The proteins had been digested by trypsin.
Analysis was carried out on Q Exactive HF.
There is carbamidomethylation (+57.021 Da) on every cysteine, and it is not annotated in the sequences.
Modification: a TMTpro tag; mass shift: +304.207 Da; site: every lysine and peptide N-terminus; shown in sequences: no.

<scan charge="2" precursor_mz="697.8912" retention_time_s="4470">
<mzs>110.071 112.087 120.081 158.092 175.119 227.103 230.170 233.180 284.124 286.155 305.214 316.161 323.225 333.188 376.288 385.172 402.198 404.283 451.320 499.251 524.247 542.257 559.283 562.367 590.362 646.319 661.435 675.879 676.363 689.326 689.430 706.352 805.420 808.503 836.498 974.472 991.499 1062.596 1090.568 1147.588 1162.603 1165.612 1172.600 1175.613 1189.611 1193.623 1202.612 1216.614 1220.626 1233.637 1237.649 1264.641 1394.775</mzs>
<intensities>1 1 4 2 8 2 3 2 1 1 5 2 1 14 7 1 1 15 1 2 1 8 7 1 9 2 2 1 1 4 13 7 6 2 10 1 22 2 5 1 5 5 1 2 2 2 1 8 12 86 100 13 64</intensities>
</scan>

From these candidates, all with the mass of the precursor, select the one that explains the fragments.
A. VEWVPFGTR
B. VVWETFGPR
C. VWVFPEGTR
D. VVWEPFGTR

C. b and y ion matches: 5 for A, 5 for B, 11 for C and 7 for D.

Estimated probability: 0.99
Peaks accounted for:
175.119 → y1
333.188 → y3
559.283 → y5
706.352 → y6
805.420 → y7
991.499 → y8
404.283 → b1
590.362 → b2
689.430 → b3
836.498 → b4
1062.596 → b6
158.092 → y1-NH3
316.161 → y3-NH3
542.257 → y5-NH3
689.326 → y6-NH3
974.472 → y8-NH3
376.288 → a1
562.367 → a2
661.435 → a3
808.503 → a4
1394.775 → precursor
284.124 → int(PEG)
385.172 → int(PEGT)
112.087 → immonium R-NH3
120.081 → immonium F
305.214 → cleaved tag